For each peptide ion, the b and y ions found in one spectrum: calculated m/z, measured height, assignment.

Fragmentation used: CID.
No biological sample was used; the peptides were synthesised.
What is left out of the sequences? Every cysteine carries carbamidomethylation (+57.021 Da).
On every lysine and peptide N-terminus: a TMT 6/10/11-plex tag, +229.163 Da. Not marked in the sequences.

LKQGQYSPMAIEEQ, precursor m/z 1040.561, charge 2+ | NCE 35
343.254=20 (b1)
589.283=60 (y5)
632.377=160 (b7^2)
680.903=30 (b8^2)
700.512=40 (b2)
746.423=450 (b9^2)
781.942=999 (b10^2)
817.376=70 (y7)
828.571=50 (b3)
838.484=619 (b11^2)
869.438=20 (y13^2)
885.592=60 (b4)
903.005=679 (b12^2)
904.408=40 (y8)
967.526=799 (b13^2)
1013.651=120 (b5)
1176.714=150 (b6)
1263.746=280 (b7)
1491.839=60 (b9)
1562.876=50 (b10)
1675.961=40 (b11)
1737.868=10 (y13)

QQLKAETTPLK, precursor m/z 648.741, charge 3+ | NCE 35
293.710=24 (y3^2)
344.234=12 (y4^2)
358.229=122 (b1)
376.276=329 (y1)
394.758=37 (y5^2)
459.279=37 (y6^2)
478.818=305 (b4^2)
486.287=97 (b2)
489.360=73 (y2)
514.337=353 (b5^2)
578.858=719 (b6^2)
586.413=999 (y3)
599.371=146 (b3)
629.382=926 (b7^2)
673.426=195 (y8^2)
679.906=840 (b8^2)
687.460=268 (y4)
729.968=207 (y9^2)
784.974=341 (b10^2)
788.508=366 (y5)
793.998=292 (y10^2)
917.551=85 (y6)
956.629=12 (b4)
988.588=122 (y7)
1027.666=12 (b5)
1156.709=12 (b6)
1358.804=61 (b8)

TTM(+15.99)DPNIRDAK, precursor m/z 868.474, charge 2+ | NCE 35
331.218=10 (b1)
432.266=10 (b2)
447.313=170 (y2)
521.814=290 (y7^2)
562.340=30 (y3)
579.301=10 (b3)
645.321=40 (b9^2)
652.845=10 (y9^2)
680.840=20 (b10^2)
694.328=599 (b4)
703.369=10 (y10^2)
718.441=10 (y4)
791.381=40 (b5)
831.525=30 (y5)
1042.621=999 (y7)
1157.648=10 (y8)
1174.609=10 (b8)
1289.636=190 (b9)